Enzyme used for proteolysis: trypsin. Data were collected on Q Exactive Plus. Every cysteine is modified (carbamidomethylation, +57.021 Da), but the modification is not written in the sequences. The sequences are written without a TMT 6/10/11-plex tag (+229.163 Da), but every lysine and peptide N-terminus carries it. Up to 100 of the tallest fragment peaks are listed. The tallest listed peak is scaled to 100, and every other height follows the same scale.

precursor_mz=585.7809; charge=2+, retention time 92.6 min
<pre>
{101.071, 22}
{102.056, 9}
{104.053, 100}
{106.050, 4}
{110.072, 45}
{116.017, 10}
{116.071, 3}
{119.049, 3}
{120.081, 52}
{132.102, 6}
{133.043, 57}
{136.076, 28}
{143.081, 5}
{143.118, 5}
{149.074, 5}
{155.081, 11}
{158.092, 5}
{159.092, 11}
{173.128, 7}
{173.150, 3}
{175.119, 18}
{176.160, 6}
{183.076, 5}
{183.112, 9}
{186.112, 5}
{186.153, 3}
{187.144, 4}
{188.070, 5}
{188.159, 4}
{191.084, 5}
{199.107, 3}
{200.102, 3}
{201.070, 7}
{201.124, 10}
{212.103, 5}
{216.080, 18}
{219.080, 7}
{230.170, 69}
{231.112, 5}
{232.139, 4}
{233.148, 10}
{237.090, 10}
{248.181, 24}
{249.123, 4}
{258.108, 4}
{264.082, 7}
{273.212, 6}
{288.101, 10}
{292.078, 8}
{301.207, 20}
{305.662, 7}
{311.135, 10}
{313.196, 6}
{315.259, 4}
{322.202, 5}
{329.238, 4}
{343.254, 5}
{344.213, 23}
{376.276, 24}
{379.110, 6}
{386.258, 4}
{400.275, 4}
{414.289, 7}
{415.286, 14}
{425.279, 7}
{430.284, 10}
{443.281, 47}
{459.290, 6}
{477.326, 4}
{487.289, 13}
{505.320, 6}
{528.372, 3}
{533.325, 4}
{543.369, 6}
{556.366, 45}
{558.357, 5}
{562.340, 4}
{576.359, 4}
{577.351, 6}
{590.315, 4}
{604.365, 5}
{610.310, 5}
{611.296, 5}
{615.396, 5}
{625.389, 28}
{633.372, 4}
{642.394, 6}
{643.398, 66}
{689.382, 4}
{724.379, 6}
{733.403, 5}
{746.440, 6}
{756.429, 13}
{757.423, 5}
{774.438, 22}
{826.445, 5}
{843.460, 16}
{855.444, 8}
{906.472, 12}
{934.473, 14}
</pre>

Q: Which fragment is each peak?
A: Imm-M = 104.053; tag ion = 230.170; b4 = 643.398; Imm-C(cam) = 133.043; b2 = 443.281; b3 = 556.366; b4-18 = 625.389; b1 = 344.213; b5 = 774.438; b6 = 934.473; a2 = 415.286; b5-18 = 756.429; a6 = 906.472; y2 = 237.090; y2-18 = 219.080; a5 = 746.440; y3-18 = 379.110; y1 = 106.050; a3 = 528.372

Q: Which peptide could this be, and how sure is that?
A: NVLSMCMS [99%]

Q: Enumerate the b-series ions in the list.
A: b1, b2, b3, b4, b5 and b6.